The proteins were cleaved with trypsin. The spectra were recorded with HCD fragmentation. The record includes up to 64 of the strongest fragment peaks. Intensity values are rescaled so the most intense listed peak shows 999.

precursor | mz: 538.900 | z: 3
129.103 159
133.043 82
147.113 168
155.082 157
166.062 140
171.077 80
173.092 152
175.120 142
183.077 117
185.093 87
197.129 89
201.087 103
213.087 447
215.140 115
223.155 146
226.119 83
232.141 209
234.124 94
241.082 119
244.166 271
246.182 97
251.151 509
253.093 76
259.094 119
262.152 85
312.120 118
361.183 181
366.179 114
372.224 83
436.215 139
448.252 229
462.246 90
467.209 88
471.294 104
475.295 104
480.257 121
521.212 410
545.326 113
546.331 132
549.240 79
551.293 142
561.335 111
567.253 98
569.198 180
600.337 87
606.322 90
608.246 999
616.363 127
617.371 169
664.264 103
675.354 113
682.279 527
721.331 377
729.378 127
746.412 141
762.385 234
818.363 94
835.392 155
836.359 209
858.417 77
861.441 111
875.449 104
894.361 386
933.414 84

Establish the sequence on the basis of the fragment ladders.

The neutral mass of the precursor (m/z 538.900, 3+) is 1613.678 Da.

Starting from water plus a proton (19.018), the y series reads from the C-terminus:
y1 175.120: +156.102 = R
y2 232.141: +57.021 = G
y3 361.183: +129.042 = E
y4 521.212: +160.029 = C(+57.02)
y5 608.246: +87.034 = S
y6 721.331: +113.085 = L/I
y7 836.359: +115.028 = D
y8 933.414: +97.055 = P
How far from the last y ion to MH+? 681.27 = a stretch of undetermined residues

b ladder from the N-terminus, baseline proton = 1.007:
b2 251.151: +250.144 = perhaps H + L/I (order unknown)
b3 366.179: +115.028 = D
b5 567.253: +201.074 = perhaps N + S (order unknown)
b6 682.279: +115.026 = D
b8 894.361: +212.082 = perhaps D + P (order unknown)

What the steps support is [250.144]D[201.074]DPDLSC[Carbamidomethyl]EGR; they leave the rest open. L stands for leucine or isoleucine, which have the same mass.

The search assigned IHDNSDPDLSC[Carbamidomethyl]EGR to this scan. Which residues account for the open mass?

250.144 Da is IH, whose residues add up to 250.143.
201.074 Da is NS, whose residues add up to 201.075.
Calculated mass 1613.674 Da; observed 1613.678 Da.

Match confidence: secure
Marked peaks: 133.043 Imm-C(cam), 175.120 y1, 185.093 int. DP-CO, 213.087 int. DP, 223.155 a2, 232.141 y2, 251.151 b2, 253.093 int. HD, 361.183 y3, 366.179 b3, 467.209 y8^2+, 521.212 y4, 549.240 b5-H2O, 567.253 b5, 608.246 y5, 664.264 b6-H2O, 682.279 b6, 721.331 y6, 836.359 y7, 894.361 b8, 933.414 y8